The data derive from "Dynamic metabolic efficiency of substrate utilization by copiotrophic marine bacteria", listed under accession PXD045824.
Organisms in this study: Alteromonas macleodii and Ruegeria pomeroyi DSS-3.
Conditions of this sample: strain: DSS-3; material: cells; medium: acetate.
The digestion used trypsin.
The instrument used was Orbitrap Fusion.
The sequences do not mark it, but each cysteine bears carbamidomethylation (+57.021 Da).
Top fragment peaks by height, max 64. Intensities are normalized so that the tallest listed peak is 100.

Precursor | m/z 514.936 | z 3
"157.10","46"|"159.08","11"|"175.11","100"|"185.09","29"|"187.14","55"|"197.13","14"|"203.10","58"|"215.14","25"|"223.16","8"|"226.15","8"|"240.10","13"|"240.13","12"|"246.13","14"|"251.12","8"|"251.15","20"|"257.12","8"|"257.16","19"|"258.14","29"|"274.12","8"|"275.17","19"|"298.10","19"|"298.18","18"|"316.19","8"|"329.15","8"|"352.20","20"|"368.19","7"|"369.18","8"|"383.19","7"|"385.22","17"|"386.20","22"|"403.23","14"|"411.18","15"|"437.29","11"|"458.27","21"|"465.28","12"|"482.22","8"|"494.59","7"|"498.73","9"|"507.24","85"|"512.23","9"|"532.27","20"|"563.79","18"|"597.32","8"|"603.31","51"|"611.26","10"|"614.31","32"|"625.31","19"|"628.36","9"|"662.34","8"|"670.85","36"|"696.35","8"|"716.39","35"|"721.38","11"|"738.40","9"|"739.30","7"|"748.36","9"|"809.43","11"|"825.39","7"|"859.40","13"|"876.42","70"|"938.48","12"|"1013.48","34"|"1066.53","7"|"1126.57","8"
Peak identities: 275.17 y2, 403.23 y3, 532.27 y4, 603.31 y5, 716.39 y6, 876.42 y7, 1013.48 y8, 507.24 y8++, 1126.57 y9, 563.79 y9++, 614.31 y10++, 670.85 y11++, 721.38 y12++, 203.10 b2, 316.19 b3, 257.16 y2-H2O, 258.14 y2-NH3, 385.22 y3-H2O, 386.20 y3-NH3, 859.40 y7-NH3, 498.73 y8-NH3++, 662.34 y11-NH3++, 185.09 b2-H2O, 298.18 b3-H2O, 175.11 a2, 187.14 int. TL-CO, 197.13 int. TL-H2O, 215.14 int. TL, 223.16 int. LH-CO, 246.13 int. CI-CO, 251.15 int. LH, 257.12 int. QQ, 274.12 int. CI, 298.10 int. HC, 329.15 int. AEQ, 352.20 int. TLH, 411.18 int. LHC, 465.28 int. LTLH, 482.22 int. HCIA, 512.23 int. TLHC
Candidates, best first:
* TTLTLHCIAEQQK, 99%
PTMs: only the fixed ones | Formula: C65H111N19O22S | Matched intensity: 79% | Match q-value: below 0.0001 | Source protein: Protein RecA (recA, Q5LRU0) | Species: Ruegeria pomeroyi